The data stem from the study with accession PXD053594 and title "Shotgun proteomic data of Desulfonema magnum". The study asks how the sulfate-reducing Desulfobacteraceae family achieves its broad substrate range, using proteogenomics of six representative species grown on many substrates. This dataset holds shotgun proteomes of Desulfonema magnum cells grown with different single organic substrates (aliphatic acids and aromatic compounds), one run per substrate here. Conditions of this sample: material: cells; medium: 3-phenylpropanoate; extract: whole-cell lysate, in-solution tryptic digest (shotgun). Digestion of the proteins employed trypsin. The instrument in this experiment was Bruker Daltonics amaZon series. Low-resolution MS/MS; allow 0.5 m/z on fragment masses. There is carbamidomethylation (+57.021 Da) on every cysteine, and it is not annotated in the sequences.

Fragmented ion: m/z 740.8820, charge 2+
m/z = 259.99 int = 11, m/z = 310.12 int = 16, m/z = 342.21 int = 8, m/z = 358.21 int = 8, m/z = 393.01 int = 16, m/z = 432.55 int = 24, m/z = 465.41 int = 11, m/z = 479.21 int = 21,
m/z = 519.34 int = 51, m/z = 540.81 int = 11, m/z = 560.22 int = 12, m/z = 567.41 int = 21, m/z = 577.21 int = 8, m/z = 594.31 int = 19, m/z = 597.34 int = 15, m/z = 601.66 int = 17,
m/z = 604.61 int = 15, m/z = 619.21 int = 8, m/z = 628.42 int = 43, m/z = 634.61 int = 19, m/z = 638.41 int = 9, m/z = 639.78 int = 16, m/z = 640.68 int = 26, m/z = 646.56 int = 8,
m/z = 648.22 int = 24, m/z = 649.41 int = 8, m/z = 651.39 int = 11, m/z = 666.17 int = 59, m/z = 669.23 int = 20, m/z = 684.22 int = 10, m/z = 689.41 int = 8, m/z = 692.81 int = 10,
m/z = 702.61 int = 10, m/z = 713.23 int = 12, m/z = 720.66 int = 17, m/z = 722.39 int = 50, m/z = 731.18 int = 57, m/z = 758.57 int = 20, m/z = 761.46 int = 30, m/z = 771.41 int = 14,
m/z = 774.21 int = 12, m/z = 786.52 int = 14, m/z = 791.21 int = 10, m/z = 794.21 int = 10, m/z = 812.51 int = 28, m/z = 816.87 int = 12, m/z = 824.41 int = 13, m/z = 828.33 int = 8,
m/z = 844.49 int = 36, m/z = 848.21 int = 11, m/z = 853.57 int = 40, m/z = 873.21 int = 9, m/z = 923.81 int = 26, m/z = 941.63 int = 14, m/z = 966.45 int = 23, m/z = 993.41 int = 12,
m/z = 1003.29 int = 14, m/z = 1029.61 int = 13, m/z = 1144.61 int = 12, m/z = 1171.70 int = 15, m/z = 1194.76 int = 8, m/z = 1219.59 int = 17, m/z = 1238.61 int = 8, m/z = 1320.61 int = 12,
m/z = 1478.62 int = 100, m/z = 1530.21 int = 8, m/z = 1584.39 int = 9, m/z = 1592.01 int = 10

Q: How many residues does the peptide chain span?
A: Peptide length = 13 residues.

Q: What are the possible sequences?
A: SKADLLLAETEYK
Assignment confidence: 0.98
Lower-ranked matches: nothing close

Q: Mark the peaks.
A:
628.42	b6
853.57	y7
812.51	b8
966.45	y8
669.23	y5
310.12	y2
1171.70	b11
941.63	b9
651.39	y5-H2O
1194.76	y10
577.21	b11-H2O²⁺

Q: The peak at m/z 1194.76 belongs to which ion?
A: The m/z 1194.76 peak is y10, meaning the last 10 residues (DLLLAETEYK), charge 1+.

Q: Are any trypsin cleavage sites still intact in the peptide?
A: 1, after K2.

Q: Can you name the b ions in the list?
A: b6, b8, b9 and b11.